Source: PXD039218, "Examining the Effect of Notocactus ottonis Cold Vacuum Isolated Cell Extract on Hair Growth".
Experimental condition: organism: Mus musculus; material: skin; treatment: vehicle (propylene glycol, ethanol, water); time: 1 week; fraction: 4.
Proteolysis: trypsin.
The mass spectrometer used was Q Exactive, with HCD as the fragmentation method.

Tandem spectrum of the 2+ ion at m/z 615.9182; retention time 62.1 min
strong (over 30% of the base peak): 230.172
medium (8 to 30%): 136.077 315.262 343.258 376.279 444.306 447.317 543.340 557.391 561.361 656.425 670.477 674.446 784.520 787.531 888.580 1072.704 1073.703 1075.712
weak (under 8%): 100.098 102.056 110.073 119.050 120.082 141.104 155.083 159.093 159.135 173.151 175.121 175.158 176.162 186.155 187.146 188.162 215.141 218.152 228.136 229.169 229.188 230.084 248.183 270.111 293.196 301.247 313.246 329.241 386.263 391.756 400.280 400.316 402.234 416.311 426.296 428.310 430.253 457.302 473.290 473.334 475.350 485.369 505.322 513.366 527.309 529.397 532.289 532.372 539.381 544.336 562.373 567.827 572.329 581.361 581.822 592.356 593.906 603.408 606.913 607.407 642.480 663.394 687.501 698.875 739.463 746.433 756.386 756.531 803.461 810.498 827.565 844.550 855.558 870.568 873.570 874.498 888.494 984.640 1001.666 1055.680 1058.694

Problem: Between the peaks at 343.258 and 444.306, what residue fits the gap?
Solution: For a gap of 101.048, the match is threonine (T), with residue mass 101.048.

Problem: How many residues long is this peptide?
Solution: 7 residues long.

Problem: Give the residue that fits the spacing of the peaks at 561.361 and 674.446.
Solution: The residue mass of leucine or isoleucine (L/I) is 113.084, which matches the gap of 113.085.

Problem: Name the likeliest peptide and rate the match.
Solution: [+229.1629]-LTLLNAK[+229.1629]
P(correct): 99%

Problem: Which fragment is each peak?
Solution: {"cleaved tag": 230.172, "y3": 561.361, "b1": 343.258, "y1": 376.279, "b3": 557.391, "b2": 444.306, "a1": 315.262, "y6": 888.580, "y4": 674.446, "y2": 447.317, "b4": 670.477, "b5": 784.520, "y5": 787.531, "a3": 529.397, "b6": 855.558, "b3-H2O": 539.381, "b2-H2O": 426.296, "a2": 416.311, "p-NH3++": 607.407, "internal TL": 215.141, "p-H2O++": 606.913, "y3-NH3": 544.336, "internal TL-CO": 187.146, "a4": 642.480, "a6": 827.565, "internal LN": 228.136, "y6-H2O": 870.568, "a5": 756.531}
Probably mixed in: [+229.1629]-VVDLM[+15.9949]AYM[+15.9949]ASK[+229.1629]E (3+), giving b2 428.310, y2 505.322, b3 543.340, y3 592.356, b4 656.425, y4 663.394, b5 803.461, b6 874.498